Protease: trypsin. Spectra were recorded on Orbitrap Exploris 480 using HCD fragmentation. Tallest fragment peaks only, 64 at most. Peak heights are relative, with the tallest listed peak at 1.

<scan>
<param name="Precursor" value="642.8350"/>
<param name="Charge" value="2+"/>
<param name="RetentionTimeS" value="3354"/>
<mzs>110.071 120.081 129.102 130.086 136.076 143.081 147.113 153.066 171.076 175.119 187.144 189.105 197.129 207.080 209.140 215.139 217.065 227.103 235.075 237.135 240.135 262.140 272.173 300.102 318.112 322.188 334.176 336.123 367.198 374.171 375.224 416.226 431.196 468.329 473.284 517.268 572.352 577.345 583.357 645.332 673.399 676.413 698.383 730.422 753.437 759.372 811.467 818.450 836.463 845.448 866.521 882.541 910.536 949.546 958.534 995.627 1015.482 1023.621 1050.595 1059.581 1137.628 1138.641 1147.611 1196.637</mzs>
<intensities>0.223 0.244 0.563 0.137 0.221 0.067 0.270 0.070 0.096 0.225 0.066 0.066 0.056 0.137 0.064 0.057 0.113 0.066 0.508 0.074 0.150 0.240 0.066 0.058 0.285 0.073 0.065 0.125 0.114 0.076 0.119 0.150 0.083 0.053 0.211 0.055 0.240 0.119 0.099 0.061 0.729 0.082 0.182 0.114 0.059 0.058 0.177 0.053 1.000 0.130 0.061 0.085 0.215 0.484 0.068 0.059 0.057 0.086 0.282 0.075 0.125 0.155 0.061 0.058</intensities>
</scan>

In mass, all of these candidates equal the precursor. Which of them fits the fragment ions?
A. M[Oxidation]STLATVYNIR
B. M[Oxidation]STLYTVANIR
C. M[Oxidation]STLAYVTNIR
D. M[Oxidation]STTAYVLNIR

B - M[Oxidation]STLYTVANIR.

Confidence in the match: confident
Fragment annotation: 136.076 immonium Y | 171.076 b2-CH4SO | 175.119 y1 | 187.144 TL-CO internal | 197.129 TL-H2O internal | 207.080 a2 | 215.139 TL internal | 217.065 b2-H2O | 235.075 b2 | 318.112 b3-H2O | 336.123 b3 | 431.196 b4-H2O | 473.284 y4 | 572.352 y5 | 673.399 y6 | 818.450 y7-H2O | 836.463 y7 | 949.546 y8 | 1050.595 y9 | 1137.628 y10 | 1138.641 y10 isotope